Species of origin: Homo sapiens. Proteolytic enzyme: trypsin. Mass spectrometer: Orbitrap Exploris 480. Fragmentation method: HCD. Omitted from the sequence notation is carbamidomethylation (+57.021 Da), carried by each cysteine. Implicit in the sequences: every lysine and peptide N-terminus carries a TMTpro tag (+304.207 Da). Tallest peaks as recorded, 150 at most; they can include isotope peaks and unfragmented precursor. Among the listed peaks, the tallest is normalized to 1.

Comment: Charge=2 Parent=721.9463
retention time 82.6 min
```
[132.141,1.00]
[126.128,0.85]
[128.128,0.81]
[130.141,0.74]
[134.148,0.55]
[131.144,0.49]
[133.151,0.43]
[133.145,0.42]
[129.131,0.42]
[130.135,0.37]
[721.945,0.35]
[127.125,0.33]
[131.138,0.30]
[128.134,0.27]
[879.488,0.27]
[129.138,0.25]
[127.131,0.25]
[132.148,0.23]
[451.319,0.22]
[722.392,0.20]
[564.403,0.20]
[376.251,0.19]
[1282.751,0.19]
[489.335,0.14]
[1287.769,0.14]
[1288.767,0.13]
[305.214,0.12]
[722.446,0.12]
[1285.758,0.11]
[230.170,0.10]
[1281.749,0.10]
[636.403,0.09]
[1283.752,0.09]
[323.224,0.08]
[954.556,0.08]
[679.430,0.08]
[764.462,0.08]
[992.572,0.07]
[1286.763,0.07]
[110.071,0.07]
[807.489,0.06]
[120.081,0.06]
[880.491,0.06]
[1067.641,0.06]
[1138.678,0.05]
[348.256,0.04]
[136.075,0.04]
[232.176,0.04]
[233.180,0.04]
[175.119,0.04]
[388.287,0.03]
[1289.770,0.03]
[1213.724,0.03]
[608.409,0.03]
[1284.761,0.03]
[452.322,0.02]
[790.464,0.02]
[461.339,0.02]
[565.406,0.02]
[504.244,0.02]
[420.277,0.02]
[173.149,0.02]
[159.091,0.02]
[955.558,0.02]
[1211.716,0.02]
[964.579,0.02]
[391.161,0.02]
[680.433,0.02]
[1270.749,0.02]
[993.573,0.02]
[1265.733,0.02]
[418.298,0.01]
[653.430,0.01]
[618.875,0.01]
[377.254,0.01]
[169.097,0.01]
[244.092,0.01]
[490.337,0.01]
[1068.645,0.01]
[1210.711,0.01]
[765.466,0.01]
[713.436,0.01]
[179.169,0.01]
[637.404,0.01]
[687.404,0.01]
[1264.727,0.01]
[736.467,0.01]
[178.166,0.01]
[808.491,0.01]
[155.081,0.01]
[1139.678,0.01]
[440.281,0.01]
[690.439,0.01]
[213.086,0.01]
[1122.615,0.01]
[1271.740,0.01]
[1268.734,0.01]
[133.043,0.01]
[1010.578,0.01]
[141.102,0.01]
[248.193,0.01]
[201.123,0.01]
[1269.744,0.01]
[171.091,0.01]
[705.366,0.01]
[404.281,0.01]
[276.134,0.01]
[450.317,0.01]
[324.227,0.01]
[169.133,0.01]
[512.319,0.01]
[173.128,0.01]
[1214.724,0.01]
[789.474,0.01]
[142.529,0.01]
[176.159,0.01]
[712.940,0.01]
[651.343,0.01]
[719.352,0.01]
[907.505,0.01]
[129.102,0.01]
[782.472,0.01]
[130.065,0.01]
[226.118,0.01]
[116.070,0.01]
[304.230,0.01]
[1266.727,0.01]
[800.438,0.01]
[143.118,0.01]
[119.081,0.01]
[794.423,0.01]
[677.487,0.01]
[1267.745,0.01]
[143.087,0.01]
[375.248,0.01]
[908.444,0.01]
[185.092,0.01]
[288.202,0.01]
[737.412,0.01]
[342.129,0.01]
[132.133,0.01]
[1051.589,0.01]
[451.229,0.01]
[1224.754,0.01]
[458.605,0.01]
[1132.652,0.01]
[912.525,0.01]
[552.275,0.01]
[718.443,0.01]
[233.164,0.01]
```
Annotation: 120.081 = immonium F | 126.128 = reporter | 127.125 = reporter | 127.131 = reporter | 128.128 = reporter | 128.134 = reporter | 129.131 = reporter | 129.138 = reporter | 130.135 = reporter | 130.141 = reporter | 131.138 = reporter | 131.144 = reporter | 132.141 = reporter | 132.148 = reporter | 133.145 = reporter | 133.151 = reporter | 134.148 = reporter | 244.092 = int QD | 276.134 = int FQ | 305.214 = tag ion | 348.256 = a1 | 376.251 = b1 | 377.254 = b1 13C | 391.161 = int FQD | 451.319 = y1 | 452.322 = y1 13C | 461.339 = a2 | 489.335 = b2 | 490.337 = b2 13C | 504.244 = int LFQD | 564.403 = y2 | 565.406 = y2 13C | 608.409 = a3 | 636.403 = b3 | 637.404 = b3 13C | 679.430 = y3 | 680.433 = y3 13C | 712.940 = precursor-H2O^2 | 713.436 = precursor-NH3^2 | 721.945 = precursor^2 | 722.446 = precursor^2 13C | 736.467 = a4 | 764.462 = b4 | 765.466 = b4 13C | 789.474 = y4-H2O | 790.464 = y4-NH3 | 807.489 = y4 | 808.491 = y4 13C | 879.488 = b5 | 880.491 = b5 13C | 954.556 = y5 | 955.558 = y5 13C | 964.579 = a6 | 992.572 = b6 | 993.573 = b6 13C | 1067.641 = y6 | 1068.645 = y6 13C
Putative IDs:
#1 ALFQDIK - confident
Calculated monoisotopic mass: 1441.8790 Da | Cleavages seen: 6 of 6 | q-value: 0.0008 | Source protein: Ferritin light chain (FTL, P02792) | Protein positions: 77-83 | Measured neutral mass: 1441.878 Da | Residues the ladder does not order: none